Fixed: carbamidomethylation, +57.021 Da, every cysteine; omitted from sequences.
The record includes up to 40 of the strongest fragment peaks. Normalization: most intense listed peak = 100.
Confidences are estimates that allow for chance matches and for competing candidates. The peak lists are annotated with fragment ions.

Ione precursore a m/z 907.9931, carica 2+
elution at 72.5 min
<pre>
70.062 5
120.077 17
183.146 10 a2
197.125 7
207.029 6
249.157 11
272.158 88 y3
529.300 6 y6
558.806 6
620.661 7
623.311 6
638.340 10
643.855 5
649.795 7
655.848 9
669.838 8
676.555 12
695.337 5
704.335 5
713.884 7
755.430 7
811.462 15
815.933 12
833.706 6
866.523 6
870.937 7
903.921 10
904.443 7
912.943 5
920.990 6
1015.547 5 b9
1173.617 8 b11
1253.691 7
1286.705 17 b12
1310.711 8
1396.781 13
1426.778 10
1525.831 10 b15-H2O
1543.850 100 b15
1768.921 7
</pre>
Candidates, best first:
1. LPVQDVYSITGIGTVPVG [60%]
2. something unlisted [40%]

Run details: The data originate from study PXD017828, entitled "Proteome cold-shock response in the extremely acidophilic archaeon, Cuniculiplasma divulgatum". Derived from Cuniculiplasma divulgatum. Conditions of this sample: strain: S5 (JCM 30642T); material: cells; medium: modified DSMZ medium 88. Proteolytic enzyme: trypsin.